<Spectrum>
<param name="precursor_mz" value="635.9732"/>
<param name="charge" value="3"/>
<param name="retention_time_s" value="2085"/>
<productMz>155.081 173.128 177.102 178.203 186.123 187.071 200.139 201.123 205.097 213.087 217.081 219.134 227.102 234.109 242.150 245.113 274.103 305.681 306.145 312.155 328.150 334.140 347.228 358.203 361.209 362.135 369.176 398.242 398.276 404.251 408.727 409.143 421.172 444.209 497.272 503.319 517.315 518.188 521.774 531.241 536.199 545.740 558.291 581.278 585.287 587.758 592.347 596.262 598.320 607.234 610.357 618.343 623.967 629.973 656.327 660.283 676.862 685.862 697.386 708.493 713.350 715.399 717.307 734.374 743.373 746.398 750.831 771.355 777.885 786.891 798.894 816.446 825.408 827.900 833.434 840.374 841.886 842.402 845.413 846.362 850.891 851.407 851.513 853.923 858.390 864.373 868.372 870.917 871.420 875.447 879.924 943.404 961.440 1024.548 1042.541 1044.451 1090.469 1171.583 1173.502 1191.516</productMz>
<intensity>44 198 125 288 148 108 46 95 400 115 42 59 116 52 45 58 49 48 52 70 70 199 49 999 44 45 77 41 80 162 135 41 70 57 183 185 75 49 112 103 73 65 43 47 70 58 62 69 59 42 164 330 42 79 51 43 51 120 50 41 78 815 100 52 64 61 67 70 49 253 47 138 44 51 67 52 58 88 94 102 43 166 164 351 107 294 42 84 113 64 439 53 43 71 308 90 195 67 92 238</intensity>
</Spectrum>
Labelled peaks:
y2 +LS: 219.134
y3 +K: 347.228
y4 +G: 404.251
y5 +V: 503.319
y6 +D: 618.343
y7 +P: 715.399
y7^2+: 358.203
y8 +T: 816.446
y8^2+: 408.727
y10 +PE: 1042.541
y10^2+: 521.774
y11 +E: 1171.583
y13^2+ +AK: 685.862
y14^2+ +D: 743.373
y15^2+ +S: 786.891
y16^2+ +E: 851.407
y17^2+ +G: 879.924
b2 +FG: 205.097
b3 +E: 334.140
b4 +S: 421.172
b5 +D: 536.199
b6 +A: 607.234
b8 +KE: 864.373
b10 +PE: 1090.469
b10^2+: 545.740
b11 +T: 1191.516
b11^2+: 596.262
y2-H2O: 201.123
y7-H2O: 697.386
y13-H2O^2+: 676.862
y14-H2O^2+: 734.374
y15-H2O^2+: 777.885
y16-H2O^2+: 842.402
y17-H2O^2+: 870.917
b5-H2O: 518.188
b8-H2O: 846.362
b11-H2O: 1173.502
a2: 177.102
a3: 306.145
prec-H2O^3+: 629.973
int GK: 186.123
int GE: 187.071
int AK: 200.139
int PD: 213.087
int ES: 217.081
int EP: 227.102
int GES: 274.103
int PDV: 312.155
int PET: 328.150
int PDVG: 369.176
int VGKL: 398.276
int DAKE: 444.209
int PDVGK: 497.272
int PDVGKL: 610.357
y17-H2O^2+ isotope: 871.420
Assignment: FGESDAKEPETPDVGKLS
Reliability: very high, 99%
PTMs: none | Formula: C82H128N20O32 | Precursor error: -1.4 ppm | Intensity explained: 71% | Bond coverage: 15 of 17 | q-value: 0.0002 | From protein: Uncharacterized protein (LOC112275912, A0A2K1IJ93)

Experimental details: The biological material was derived from Physcomitrium patens. Recorded for this sample: material: gametophore; extract: endogenous peptides. Keep in mind that nobody digested this sample with a protease before measuring it. Instrument: Q Exactive HF, HCD.